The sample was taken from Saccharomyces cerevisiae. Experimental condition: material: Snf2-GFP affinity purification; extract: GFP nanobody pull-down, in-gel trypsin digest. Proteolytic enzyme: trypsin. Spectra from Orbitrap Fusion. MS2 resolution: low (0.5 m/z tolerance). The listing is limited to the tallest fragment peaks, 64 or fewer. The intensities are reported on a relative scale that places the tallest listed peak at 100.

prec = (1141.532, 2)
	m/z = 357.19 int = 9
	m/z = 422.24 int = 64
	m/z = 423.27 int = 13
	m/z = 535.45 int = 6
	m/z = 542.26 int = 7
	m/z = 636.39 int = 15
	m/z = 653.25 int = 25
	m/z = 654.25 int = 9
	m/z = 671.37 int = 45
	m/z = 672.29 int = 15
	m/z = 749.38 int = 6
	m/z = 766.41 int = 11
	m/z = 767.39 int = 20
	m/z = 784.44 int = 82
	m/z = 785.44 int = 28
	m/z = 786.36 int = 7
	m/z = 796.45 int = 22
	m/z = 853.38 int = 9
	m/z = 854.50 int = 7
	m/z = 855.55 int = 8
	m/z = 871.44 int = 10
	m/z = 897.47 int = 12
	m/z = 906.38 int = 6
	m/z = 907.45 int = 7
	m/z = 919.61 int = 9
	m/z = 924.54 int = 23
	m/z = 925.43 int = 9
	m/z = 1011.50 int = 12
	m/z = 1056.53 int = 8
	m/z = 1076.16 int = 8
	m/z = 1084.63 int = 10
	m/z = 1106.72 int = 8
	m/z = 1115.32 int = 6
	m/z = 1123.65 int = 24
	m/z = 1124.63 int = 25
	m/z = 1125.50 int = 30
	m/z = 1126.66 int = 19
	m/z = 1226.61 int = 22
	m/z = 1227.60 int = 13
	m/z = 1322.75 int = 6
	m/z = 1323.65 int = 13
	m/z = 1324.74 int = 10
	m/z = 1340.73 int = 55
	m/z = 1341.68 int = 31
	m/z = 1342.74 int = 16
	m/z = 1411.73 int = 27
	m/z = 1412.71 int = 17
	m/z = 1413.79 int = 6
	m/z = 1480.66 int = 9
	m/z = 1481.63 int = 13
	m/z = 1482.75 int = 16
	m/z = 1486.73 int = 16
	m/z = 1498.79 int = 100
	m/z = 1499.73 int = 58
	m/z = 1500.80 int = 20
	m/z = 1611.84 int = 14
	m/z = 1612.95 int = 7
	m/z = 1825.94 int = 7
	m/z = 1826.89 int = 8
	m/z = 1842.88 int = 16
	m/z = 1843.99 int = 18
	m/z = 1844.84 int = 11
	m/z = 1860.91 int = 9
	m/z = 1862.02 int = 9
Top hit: [Acetyl]-ISNANEISANTNNTC[Carbamidomethyl]TISTSK
Estimated probability: 65%
Fragment ions:
b3 357.19
y4 422.24
y4 iso1 423.27
y5 535.45
b5 542.26
y6 636.39
b6-H2O 653.25
b6 671.37
b6 iso1 672.29
b7-H2O 766.41
b7-NH3 767.39
b7 784.44
b7 iso1 785.44
y7 796.45
b8-H2O 853.38
b8 871.44
y8 897.47
b9-H2O 924.54
y9 1011.50
b10 1056.53
y10 1125.50
y10 iso1 1126.66
y11 1226.61
y11 iso1 1227.60
y12-H2O 1322.75
y12-NH3 1323.65
y12-NH3 iso1 1324.74
y12 1340.73
y12 iso1 1341.68
y13 1411.73
y13 iso1 1412.71
y14-H2O 1480.66
y14-NH3 1481.63
b14 1486.73
y14 1498.79
y14 iso1 1499.73
y15 1611.84
y15 iso1 1612.95
b17-H2O 1842.88
b17-H2O iso1 1843.99
b17 1860.91
b17 iso1 1862.02